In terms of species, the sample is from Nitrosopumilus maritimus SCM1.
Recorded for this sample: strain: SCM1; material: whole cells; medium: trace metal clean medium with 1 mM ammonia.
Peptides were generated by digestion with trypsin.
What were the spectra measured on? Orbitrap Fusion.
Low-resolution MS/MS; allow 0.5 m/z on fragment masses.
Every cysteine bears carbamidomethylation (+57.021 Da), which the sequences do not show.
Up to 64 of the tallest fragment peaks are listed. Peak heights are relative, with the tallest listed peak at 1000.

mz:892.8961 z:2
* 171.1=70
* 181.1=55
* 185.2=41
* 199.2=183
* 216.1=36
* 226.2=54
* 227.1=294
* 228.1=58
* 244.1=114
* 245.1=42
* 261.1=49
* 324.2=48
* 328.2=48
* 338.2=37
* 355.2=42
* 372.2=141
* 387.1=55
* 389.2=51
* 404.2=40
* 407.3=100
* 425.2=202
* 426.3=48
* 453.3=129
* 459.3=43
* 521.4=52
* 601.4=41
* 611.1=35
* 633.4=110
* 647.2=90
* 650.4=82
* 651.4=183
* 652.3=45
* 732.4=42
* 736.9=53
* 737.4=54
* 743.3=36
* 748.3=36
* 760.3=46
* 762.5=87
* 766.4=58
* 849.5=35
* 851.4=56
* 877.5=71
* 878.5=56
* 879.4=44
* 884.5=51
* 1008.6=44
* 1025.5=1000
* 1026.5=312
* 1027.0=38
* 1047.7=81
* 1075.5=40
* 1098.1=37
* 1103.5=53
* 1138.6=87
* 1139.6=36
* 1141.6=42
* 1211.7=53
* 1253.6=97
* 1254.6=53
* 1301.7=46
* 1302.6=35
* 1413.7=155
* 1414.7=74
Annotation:
y3 +FLK: 407.3
y4 +N: 521.4
y5 +E: 650.4
y8 +PYD: 1025.5
y9 +I: 1138.6
y10 +D: 1253.6
y11 +C: 1413.7
b2 +NE: 244.1
b3 +Q: 372.2
b5 +CD: 647.2
b6 +I: 760.3
y3-H2O: 389.2
y5-NH3: 633.4
y6-NH3: 748.3
y8-NH3: 1008.6
y12-H2O²⁺: 762.5
b2-H2O: 226.2
b2-NH3: 227.1
b3-NH3: 355.2
b6-NH3: 743.3
a2: 216.1
a6: 732.4
y8 isotope: 1026.5
y9 isotope: 1139.6
y10 isotope: 1254.6
y11 isotope: 1414.7
Candidate sequences:
#1 NEQCDIPYDENFLK [99%]
Theoretical neutral mass: 1783.7723 Da
Intensity explained: 58%
Bond coverage: 8 of 13
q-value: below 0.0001
Protein match: Uncharacterized protein (Nmar_1434, A9A3R8)
Position in protein: 61-74